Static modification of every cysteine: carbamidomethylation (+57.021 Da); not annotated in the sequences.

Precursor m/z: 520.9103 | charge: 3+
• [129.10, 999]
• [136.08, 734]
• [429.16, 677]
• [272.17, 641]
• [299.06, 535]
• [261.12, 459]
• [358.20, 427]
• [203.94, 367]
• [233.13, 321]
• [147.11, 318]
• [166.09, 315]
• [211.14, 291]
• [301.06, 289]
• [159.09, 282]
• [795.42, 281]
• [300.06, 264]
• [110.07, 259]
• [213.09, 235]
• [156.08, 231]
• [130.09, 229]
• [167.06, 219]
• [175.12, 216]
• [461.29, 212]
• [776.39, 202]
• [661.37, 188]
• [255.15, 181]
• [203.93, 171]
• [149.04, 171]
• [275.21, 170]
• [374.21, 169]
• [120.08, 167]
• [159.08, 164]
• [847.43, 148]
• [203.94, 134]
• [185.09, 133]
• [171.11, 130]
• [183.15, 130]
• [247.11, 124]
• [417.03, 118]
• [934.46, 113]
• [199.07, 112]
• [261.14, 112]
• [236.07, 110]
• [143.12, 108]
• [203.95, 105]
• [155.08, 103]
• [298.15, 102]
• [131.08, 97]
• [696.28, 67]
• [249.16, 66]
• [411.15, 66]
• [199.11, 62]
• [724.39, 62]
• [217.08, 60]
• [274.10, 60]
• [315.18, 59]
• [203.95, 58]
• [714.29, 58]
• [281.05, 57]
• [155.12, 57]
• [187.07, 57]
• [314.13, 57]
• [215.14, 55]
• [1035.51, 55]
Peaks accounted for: y1 at 147.11 | y2 at 275.21 | y3 at 461.29 | y5 at 661.37 | y6 at 776.39 | y7 at 847.43 | y8 at 934.46 | y9 at 1035.51 | b2 at 213.09 | b3 at 314.13 | b4 at 429.16 | b7 at 714.29 | y1-H2O at 129.10 | y1-NH3 at 130.09 | b4-H2O at 411.15 | b7-H2O at 696.28 | a2 at 185.09 | SAD internal at 274.10 | imm W at 159.09
Possible sequences:
1. PDTDPTSADAEWKK 99%
Chemical formula: C67H101N17O26; Mass error: -0.8 ppm; Matched intensity: 32%; Cleavages seen: 11 of 13; Neutral mass: 1559.709 Da

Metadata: The sample was digested using trypsin. Spectra were acquired on Q Exactive.